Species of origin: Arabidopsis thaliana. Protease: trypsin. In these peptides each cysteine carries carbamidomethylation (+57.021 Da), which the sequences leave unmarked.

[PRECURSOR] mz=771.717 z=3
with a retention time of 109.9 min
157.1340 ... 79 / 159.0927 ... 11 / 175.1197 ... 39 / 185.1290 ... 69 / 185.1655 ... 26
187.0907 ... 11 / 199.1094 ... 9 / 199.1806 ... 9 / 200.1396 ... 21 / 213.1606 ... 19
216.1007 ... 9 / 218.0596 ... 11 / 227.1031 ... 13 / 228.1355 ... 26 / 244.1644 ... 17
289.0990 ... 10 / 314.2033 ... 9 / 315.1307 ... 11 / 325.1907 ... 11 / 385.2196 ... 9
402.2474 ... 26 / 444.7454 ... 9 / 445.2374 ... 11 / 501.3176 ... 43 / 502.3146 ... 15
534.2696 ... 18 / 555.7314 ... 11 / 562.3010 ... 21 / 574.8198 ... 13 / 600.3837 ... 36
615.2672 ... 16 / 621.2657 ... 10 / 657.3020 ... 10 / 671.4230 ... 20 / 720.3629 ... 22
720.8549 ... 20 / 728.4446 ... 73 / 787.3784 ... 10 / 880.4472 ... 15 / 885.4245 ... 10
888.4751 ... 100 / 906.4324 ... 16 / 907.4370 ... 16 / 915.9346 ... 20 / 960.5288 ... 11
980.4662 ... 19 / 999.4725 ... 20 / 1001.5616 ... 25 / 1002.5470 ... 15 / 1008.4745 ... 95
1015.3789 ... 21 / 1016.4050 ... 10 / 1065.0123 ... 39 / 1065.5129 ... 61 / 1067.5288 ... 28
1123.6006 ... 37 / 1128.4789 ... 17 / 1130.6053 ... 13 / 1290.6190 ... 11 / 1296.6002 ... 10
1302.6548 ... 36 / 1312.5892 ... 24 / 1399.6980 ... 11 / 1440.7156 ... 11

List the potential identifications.
ALIGEQFDHGDEICGAVVNIR - almost certain

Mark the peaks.
a2 157.1340, y1 175.1197, b2 185.1290, internal NI-CO 200.1396, internal CG 218.0596, internal NI 228.1355, internal CGA 289.0990, internal GEQ 315.1307, y3-NH3 385.2196, y3 402.2474, y8^2 444.7454, y4 501.3176, y5 600.3837, y6 671.4230, y13^2 720.3629, y7 728.4446, y8 888.4751, y16-H2O^2 906.4324, y18-H2O^2 999.4725, y9 1001.5616, y18^2 1008.4745, y19^2 1065.0123, y19^2 isotope 1065.5129, y10 1130.6053, y12 1302.6548, b12 1312.5892

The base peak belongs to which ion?
The ion y8 accounts for m/z 888.4751: the last 8 residues (CGAVVNIR), charge 1+.